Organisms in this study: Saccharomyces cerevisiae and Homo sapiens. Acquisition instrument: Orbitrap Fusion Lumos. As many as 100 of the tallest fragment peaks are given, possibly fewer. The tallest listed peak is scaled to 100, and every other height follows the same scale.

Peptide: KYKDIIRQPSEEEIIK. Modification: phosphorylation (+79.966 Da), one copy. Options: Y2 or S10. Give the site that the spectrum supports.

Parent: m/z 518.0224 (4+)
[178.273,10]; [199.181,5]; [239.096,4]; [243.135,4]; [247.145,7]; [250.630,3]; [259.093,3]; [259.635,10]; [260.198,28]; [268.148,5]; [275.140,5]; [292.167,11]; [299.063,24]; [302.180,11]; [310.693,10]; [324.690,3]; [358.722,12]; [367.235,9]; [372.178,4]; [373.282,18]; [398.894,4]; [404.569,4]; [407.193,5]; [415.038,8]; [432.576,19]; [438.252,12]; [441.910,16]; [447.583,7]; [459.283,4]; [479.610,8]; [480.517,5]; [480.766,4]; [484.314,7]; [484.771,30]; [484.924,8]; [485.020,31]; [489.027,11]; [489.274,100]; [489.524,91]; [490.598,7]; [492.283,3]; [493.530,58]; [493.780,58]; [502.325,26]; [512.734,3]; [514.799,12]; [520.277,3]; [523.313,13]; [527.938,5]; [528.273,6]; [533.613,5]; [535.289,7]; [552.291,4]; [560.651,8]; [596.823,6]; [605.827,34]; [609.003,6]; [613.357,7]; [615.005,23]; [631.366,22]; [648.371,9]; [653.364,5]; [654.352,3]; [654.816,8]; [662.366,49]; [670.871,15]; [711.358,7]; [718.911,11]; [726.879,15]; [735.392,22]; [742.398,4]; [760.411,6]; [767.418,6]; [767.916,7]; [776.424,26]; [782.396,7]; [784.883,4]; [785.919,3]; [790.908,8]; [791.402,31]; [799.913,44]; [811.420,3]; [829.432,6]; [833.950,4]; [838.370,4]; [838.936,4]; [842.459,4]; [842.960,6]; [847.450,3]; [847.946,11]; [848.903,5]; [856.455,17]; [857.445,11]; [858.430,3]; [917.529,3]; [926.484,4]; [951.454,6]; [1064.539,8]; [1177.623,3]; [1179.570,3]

b2 at 292.167, b8 2+ at 523.313 and b5 at 648.371 can be explained by S10 but not by Y2. Localized to S10: KYKDIIRQPS[+79.9663]EEEIIK.

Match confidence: 0.99
What each peak is:
* 243.135 = internal EI
* 259.093 = internal EE
* 259.635 = b4-NH3 2+
* 260.198 = y2
* 268.148 = b4 2+
* 275.140 = b2-NH3
* 292.167 = b2
* 324.690 = b5 2+
* 372.178 = internal EEI
* 373.282 = y3
* 407.193 = internal YKD
* 459.283 = b7 2+
* 484.314 = y4-H2O
* 493.530 = precursor-H3PO4 4+
* 493.780 = precursor-H3PO4 4+ isotope
* 502.325 = y4
* 512.734 = y8 2+
* 514.799 = b8-NH3 2+
* 520.277 = internal YKDI
* 523.313 = b8 2+
* 535.289 = b4
* 605.827 = y10-H3PO4 2+
* 613.357 = y5-H2O
* 631.366 = y5
* 648.371 = b5
* 654.816 = y10 2+
* 662.366 = y11-H3PO4 2+
* 670.871 = b11-H3PO4 2+
* 711.358 = y11 2+
* 718.911 = y12-H3PO4 2+
* 735.392 = b12-H3PO4 2+
* 742.398 = y6-H2O
* 760.411 = y6
* 776.424 = y13-H3PO4 2+
* 799.913 = b13-H3PO4 2+
* 829.432 = y7-H3PO4
* 848.903 = b13 2+
* 856.455 = b14-H3PO4 2+
* 926.484 = y8-H3PO4